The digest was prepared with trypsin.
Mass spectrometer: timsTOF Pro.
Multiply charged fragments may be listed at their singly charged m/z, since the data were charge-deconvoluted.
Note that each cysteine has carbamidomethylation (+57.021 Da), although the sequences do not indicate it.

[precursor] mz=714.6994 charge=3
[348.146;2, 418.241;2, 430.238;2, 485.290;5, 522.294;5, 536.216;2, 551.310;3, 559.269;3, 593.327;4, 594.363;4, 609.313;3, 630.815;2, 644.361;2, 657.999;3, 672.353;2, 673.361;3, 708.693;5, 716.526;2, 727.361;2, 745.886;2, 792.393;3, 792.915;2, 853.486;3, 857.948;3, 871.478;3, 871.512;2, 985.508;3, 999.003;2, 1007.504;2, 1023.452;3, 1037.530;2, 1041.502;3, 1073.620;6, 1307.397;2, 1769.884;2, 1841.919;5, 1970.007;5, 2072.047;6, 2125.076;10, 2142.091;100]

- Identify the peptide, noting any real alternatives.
  ATKEQ[Deamidated]LKAVMDDFAAFVEK [0.95]

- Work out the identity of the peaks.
  2142.091  prec
1841.919  y16
1970.007  y17
522.294  y4
708.693  prec-H2O+++
593.327  y5
871.478  b8
1041.502  y9
559.269  b5
853.486  b8-H2O
985.508  y17++
551.310  b10++
644.361  a6
727.361  y13-NH3++
430.238  b4
672.353  b6

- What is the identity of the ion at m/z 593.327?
  The ion y5 accounts for m/z 593.327: the last 5 residues (AFVEK), charge 1+.

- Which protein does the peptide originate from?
  Albumin (ALB, P02768), residues 563 to 581.

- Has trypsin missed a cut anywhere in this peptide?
  Yes: after K3 and K7 (2 in all).

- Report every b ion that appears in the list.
  b4, b5, b6, b8 and b10.